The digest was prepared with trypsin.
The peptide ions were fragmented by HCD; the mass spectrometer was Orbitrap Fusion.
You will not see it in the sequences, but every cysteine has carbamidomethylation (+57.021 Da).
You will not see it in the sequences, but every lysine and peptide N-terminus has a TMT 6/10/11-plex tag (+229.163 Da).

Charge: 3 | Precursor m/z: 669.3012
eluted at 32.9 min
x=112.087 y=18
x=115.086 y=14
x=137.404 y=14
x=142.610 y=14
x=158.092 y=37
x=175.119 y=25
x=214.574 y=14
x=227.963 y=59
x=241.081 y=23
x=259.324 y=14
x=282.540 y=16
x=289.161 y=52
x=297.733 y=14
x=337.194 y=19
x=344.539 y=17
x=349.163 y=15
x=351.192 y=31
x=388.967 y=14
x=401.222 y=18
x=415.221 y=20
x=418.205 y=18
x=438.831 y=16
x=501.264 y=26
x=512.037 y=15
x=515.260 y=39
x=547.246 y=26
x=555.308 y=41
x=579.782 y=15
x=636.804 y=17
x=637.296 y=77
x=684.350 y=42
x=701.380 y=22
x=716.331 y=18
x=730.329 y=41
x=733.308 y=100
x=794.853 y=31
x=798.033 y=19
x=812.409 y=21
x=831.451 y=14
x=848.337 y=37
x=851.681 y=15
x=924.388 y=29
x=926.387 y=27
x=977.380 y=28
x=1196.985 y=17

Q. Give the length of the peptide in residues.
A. The peptide has 16 residues.

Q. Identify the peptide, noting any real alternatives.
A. GREEQAEQ[Deamidated]DGEEEGGR - secure

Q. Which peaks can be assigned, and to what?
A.
y1+ +R	175.12
y3+ +GG	289.16
y4+ +E	418.21
y5+ +E	547.25
y7+ +GE	733.31
y8+ +D	848.34
y9+ +Q[Deamidated]	977.38
b4+	701.38
b4++	351.19
b5++ +Q	415.22
b7++ +AE	515.26
b8++ +Q[Deamidated]	579.78
b9++ +D	637.30
b11++ +GE	730.33
b12++ +E	794.85
y1-NH3+	158.09
b3-NH3+	555.31
b4-NH3+	684.35
b5-NH3+	812.41
imm. R-NH3	112.09

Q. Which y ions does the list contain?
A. y1, y3, y4, y5, y7, y8 and y9.

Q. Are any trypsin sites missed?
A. 1 missed, following R2.

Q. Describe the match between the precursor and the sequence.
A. The m/z should be 669.3014 in theory, so the error is -0.3 ppm.

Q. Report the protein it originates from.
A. Myosin heavy chain, muscle (Mhc, P05661), residues 367 to 382 (other genes whose proteins hold it: 2).